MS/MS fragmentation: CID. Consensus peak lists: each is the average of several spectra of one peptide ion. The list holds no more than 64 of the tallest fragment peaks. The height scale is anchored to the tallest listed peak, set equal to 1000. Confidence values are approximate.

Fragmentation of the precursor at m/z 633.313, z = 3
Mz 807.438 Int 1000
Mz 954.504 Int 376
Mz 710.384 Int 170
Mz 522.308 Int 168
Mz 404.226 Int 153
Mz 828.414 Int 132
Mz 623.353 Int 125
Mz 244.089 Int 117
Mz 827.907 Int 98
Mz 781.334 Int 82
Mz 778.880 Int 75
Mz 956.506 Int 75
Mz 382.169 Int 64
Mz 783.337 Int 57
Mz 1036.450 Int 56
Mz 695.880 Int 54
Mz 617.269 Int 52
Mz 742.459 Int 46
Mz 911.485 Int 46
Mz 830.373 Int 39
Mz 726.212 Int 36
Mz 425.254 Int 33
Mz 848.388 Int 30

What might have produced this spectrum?
DQVGSFFYFPSTPLHR
Conf.: almost certain, 99%
Also possible: none in contention

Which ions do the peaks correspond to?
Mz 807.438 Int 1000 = y7
Mz 954.504 Int 376 = y8
Mz 710.384 Int 170 = y6
Mz 522.308 Int 168 = y4
Mz 404.226 Int 153 = y7^2+
Mz 828.414 Int 132 = y14^2+ iso1
Mz 623.353 Int 125 = y5
Mz 244.089 Int 117 = b2
Mz 827.907 Int 98 = y14^2+
Mz 781.334 Int 82 = b7
Mz 778.880 Int 75 = ?
Mz 956.506 Int 75 = ?
Mz 382.169 Int 64 = b4-H2O
Mz 783.337 Int 57 = ?
Mz 1036.450 Int 56 = ?
Mz 695.880 Int 54 = ?
Mz 617.269 Int 52 = ?
Mz 742.459 Int 46 = ?
Mz 911.485 Int 46 = ?
Mz 830.373 Int 39 = ?
Mz 726.212 Int 36 = ?
Mz 425.254 Int 33 = y3
Mz 848.388 Int 30 = ?

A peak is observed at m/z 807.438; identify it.
The signal at m/z 807.438 corresponds to y7, namely the last 7 residues (PSTPLHR), charge 1+.